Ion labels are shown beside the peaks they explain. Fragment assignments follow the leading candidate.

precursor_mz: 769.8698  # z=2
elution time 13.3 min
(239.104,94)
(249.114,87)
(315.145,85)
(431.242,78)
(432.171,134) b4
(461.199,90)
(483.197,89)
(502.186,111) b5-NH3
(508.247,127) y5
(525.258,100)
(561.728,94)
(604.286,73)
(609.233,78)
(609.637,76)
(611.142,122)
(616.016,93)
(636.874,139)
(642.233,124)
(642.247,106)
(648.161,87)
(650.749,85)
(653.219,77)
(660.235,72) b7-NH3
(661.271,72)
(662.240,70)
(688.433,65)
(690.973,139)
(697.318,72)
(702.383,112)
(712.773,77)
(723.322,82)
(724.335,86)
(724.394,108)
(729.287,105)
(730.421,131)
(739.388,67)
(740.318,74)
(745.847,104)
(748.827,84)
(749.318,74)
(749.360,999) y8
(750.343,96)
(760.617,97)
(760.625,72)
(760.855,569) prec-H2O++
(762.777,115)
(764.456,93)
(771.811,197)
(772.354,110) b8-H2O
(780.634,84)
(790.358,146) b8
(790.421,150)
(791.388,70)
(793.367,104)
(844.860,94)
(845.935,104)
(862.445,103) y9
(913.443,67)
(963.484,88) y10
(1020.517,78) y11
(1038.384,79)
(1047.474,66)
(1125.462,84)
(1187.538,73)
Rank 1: QSSESGTLPSGPPGHT, 90%
Formula: C63H99N19O26; Source protein: Protein NDRG2 (Ndrg2, Q9QYG0); Residues: 351-366; Measured neutral mass: 1537.725 Da

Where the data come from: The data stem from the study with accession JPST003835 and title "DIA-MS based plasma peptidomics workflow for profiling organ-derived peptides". Species: Mus musculus. Sample details: material: liver; extract: endogenous peptide extract. Digestion protocol: none (no protease). Mass spectrometer used: timsTOF HT.